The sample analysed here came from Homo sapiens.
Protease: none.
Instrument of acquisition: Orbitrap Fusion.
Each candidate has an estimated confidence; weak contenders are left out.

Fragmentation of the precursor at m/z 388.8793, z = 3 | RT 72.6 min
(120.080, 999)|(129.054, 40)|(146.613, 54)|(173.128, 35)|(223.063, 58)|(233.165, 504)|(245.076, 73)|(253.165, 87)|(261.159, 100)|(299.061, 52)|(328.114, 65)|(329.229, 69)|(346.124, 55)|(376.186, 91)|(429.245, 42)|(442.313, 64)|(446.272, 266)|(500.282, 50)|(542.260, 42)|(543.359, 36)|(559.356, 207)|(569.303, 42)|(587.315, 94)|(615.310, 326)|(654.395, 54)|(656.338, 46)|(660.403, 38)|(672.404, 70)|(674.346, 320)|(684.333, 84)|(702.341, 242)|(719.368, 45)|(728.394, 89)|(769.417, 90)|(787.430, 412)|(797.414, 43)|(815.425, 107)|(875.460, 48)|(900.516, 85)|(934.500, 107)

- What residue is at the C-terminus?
  It is alanine (A).

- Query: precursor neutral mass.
  1163.616 Da, from (m/z − 1.00728) × 3.

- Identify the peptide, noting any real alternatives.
  FLDETLRSLA (firm)

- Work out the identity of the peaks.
  120.08 [imm(F)], 233.17 [a2], 446.27 [y4], 559.36 [y5], 261.16 [b2], 376.19 [b3], 245.08 [DE internal], 328.11 [DET-H2O internal], 346.12 [DET internal], 500.28 [y9-H2O^2+], 875.46 [b7], 429.25 [y4-NH3], 660.40 [y6]

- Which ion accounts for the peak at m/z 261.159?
  Ion: b2. m/z: 261.159. Corresponds to the first 2 residues (FL), charge 1+.

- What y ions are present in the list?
  y4, y5 and y6.

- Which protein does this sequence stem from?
  GDNF family receptor alpha-2 (GFRA2, O00451), residues 12 to 21.